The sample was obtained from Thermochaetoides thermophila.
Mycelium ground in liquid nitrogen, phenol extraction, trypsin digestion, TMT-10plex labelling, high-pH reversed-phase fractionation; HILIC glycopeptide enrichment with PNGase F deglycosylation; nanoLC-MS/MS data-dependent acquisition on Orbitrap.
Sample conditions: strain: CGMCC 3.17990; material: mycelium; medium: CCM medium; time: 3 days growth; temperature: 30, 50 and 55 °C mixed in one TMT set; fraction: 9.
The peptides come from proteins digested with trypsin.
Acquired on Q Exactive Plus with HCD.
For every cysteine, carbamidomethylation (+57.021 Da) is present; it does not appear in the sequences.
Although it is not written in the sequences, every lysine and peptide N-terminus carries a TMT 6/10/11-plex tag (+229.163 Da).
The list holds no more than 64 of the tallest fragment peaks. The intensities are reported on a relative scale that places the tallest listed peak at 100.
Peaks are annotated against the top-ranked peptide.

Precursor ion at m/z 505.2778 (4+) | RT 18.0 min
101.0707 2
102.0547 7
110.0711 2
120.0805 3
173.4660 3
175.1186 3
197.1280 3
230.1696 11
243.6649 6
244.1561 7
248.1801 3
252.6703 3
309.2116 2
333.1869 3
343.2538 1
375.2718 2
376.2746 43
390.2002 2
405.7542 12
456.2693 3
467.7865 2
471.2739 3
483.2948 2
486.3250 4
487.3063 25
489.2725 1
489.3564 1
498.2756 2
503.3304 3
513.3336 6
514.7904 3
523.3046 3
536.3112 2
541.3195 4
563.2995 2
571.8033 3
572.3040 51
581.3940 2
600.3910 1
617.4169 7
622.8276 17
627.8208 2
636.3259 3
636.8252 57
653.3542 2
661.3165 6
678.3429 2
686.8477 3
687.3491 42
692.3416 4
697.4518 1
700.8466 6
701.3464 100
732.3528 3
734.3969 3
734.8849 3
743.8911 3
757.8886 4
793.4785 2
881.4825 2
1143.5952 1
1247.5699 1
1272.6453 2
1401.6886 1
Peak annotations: 101.0707 = Imm-Q, 102.0547 = Imm-E, 230.1696 = whole tag, 244.1561 = y_2-NH3++, 252.6703 = y_2++, 309.2116 = y_3++, 343.2538 = b_1+, 376.2746 = y_1+, 405.7542 = b_5++, 471.2739 = b_6++, 486.3250 = y_2-H2O+, 487.3063 = y_2-NH3+, 514.7904 = b_7++, 563.2995 = b_8-H2O++, 572.3040 = b_8++, 581.3940 = b_3-NH3+, 600.3910 = y_3-NH3+, 617.4169 = y_3+, 627.8208 = b_9-H2O++, 636.8252 = b_9++, 692.3416 = b_10-H2O++, 701.3464 = b_10++, 757.8886 = b_11++, 793.4785 = b_5-NH3+, 1143.5952 = b_8+, 1272.6453 = b_9+, 1401.6886 = b_10+
Proposed sequence: IVRPDMSDEEIQK 0.99
Modified residues: only the fixed ones; Chemical formula: C81[13C]8H150N20[15N]2O28S; Monoisotopic mass: 2017.0920 Da; Error: -4.9 ppm; Explained intensity: 70%; Bonds covered: 9 of 12; Protein: t-SNARE coiled-coil homology domain-containing protein (CTHT_0048070, G0SAW9); Residues: 186-198; Observed mass: 2017.082 Da